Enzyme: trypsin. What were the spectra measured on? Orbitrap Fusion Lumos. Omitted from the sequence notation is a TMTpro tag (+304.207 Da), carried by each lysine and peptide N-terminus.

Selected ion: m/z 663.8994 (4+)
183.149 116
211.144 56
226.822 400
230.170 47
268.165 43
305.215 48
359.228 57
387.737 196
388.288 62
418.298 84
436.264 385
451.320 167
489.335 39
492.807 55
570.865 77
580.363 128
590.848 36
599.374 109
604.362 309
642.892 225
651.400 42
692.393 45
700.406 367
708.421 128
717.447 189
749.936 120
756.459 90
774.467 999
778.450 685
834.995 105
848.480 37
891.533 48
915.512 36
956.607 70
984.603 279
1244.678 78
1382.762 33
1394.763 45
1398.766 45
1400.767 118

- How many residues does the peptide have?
  Length: 18 residues.

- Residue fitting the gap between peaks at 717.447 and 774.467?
  The two peaks differ by 57.020; this matches glycine (G), residue mass 57.021.

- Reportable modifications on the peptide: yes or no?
  No modification to report.

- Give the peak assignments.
  451.320: y(1)+ +K; 580.363: y(2)+ +E; 651.400: y(3)+ +A; 708.421: y(4)+ +G; 570.865: y(5)++ +K; 599.374: y(6)++ +G; 642.892: y(7)++ +S; 700.406: y(8)++ +D; 749.936: y(9)++ +V; 778.450: y(10)++ +G; 834.995: y(11)++ +I; 891.533: y(12)++ +L; 418.298: b(1)+ +L; 489.335: b(2)+ +A; 604.362: b(3)+ +D; 717.447: b(4)+ +L; 774.467: b(5)+ +G; 984.603: b(7)+ +PL; 756.459: b(5)-H2O+; 956.607: a(7)+; 183.149: internal-PL-CO; 211.144: internal-PL; 268.165: internal-LGP; 692.393: internal-DSGK; 305.215: whole tag

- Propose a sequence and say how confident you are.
  1. LADLGPLIGVDSGKGAEK	very strong, 99%

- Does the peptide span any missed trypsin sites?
  1, after K14.

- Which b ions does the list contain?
  b1, b2, b3, b4, b5 and b7.

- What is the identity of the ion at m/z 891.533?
  The peak at m/z 891.533 comes from y(12)++, that is, the last 12 residues (LIGVDSGKGAEK), charge 2+.

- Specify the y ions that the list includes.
  y1, y2, y3, y4, y5, y6, y7, y8, y9, y10, y11 and y12.